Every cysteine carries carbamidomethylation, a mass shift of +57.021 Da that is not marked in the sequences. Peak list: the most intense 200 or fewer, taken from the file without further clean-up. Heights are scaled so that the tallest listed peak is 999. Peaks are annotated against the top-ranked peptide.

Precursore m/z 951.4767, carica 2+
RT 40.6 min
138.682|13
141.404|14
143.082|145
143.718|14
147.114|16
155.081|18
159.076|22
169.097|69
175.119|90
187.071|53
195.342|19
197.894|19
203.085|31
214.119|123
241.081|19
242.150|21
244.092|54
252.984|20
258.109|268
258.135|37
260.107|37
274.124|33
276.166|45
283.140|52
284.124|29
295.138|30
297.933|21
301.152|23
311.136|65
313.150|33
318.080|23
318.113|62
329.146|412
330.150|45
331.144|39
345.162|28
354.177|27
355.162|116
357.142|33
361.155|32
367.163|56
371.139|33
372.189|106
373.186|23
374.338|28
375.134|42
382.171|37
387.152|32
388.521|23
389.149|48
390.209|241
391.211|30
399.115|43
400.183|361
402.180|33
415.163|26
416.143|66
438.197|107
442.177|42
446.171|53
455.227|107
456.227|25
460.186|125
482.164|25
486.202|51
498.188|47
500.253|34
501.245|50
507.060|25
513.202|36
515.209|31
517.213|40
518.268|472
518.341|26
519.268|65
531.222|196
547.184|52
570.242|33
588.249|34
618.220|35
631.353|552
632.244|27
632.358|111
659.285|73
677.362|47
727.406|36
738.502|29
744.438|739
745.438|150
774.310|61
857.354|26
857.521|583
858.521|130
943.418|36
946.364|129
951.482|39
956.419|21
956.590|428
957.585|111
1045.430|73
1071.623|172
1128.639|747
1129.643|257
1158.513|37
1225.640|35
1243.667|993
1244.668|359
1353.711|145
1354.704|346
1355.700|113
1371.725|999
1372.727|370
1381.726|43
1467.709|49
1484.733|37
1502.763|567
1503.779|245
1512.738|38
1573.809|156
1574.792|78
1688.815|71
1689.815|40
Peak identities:
y1: 175.12
y2: 276.17
y3: 390.21
y4: 518.27
y5: 631.35
y6: 744.44
y7: 857.52
y8: 956.59
y9: 1071.62
y10: 1128.64
y11: 1243.67
y12: 1371.73
y13: 1502.76
y14: 1573.81
y15: 1688.82
b2: 143.08
b3: 214.12
b4: 329.15
b5: 400.18
b6: 531.22
b7: 659.29
b8: 774.31
b10: 946.36
b11: 1045.43
b12: 1158.51
b15: 1512.74
y3-NH3: 373.19
y4-H2O: 500.25
y4-NH3: 501.25
y6-NH3: 727.41
y12-H2O: 1353.71
y12-NH3: 1354.70
y12-H2O^2+: 677.36
b4-H2O: 311.14
b5-H2O: 382.17
a4: 301.15
a5: 372.19
int(AD-CO): 159.08
int(AD): 187.07
int(AM): 203.09
int(LQ): 242.15
int(QD): 244.09
int(AAD): 258.11
int(MQ): 260.11
int(DAM): 318.11
int(AMQ): 331.14
int(MQD): 375.13
int(DGDV): 387.15
int(ADAM): 389.15
int(QDGD): 416.14
int(DAMQ): 446.17
b4 13C: 330.15
y3 13C: 391.21
y4 13C: 519.27
y5 13C: 632.36
y6 13C: 745.44
y7 13C: 858.52
y10 13C: 1129.64
y11 13C: 1244.67
y12-NH3 13C: 1355.70
y12 13C: 1372.73
y13 13C: 1503.78
y15 13C: 1689.82
Assignment: AAADAMQDGDVILLQNTR (secure)
Theoretical neutral mass: 1900.9313 Da
Cleavages seen: 16 of 17
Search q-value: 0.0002
Taxon: Anaerostipes caccae
Measured neutral mass: 1900.939 Da

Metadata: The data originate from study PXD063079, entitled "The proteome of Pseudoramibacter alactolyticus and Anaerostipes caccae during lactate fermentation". The study covers Anaerostipes caccae and Pseudoramibacter alactolyticus. Conditions of this sample: material: cells; time: mid-exponential phase. Protein cleavage by trypsin. Mass spectrometer: Q Exactive. Fragmentation method: HCD.